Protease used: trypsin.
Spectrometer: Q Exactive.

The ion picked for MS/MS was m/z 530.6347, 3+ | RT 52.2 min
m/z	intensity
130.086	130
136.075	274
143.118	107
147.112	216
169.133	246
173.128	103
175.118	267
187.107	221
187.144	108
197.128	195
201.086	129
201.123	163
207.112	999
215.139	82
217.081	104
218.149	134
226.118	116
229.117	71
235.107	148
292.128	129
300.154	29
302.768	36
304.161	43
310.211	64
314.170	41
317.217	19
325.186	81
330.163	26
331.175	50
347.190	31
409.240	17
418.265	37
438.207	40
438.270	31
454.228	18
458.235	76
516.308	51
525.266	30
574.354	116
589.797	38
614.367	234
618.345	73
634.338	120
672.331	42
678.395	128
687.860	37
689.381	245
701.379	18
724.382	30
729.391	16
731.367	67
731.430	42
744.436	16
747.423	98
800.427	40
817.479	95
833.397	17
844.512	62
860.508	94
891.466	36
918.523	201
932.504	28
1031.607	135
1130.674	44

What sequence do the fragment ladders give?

The precursor appears at m/z 530.6347 with charge 3+; its neutral mass is 1588.882 Da.

Take water plus a proton (19.018) as the start and read the y series from the C-terminus:
y1 147.112: +128.094 = K
y2 218.149: +71.037 = A
y3 317.217: +99.068 = V
y4 418.265: +101.048 = T
y? 574.354: +156.089 = maybe R, or G + V; order not shown
y? 689.381: +115.027 = D
y? 817.479: +128.098 = K
y? 918.523: +101.044 = T
y? 1031.607: +113.084 = L/I
y? 1130.674: +99.067 = V
From the end of the y ladder to the whole peptide (MH+): 459.22 = residues not identified by this step

b series (read from the N-terminus; start 1.007, a proton):
b2 235.107: +234.100 = maybe A + Y, or F + S, or H + P; order not shown
b3 292.128: +57.021 = G

b 292.128 plus y 1130.674 differs from the neutral mass plus two protons by 168.09 = maybe A + P; order not shown

Result: [234.100]G[168.09]VLTKD[156.089]TVAK, incomplete where a mass is shown. Any L could be I.

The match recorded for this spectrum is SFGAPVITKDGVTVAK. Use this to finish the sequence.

SF accounts for the 234.100 gap (calc. 234.100).
AP accounts for the 168.09 gap (calc. 168.090).
GV accounts for the 156.089 gap (calc. 156.090).
Whole peptide: calculated 1588.882 Da, measured 1588.882.

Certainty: secure
Ion assignments: y1 = 147.112, y2 = 218.149, y3 = 317.217, y4 = 418.265, y6 = 574.354, y7 = 689.381, y8 = 817.479, y8^2 = 409.240, y9 = 918.523, y10 = 1031.607, y10^2 = 516.308, y11 = 1130.674, y12^2 = 614.367, y14^2 = 678.395, b2 = 235.107, b3 = 292.128, y1-17 = 130.086, y2-17 = 201.123, a2 = 207.112, int. PV-28 = 169.133, int. IT-28 = 187.144, int. PV = 197.128, int. IT = 215.139, int. GAP = 226.118, int. PVI = 310.211, int. GAPV = 325.186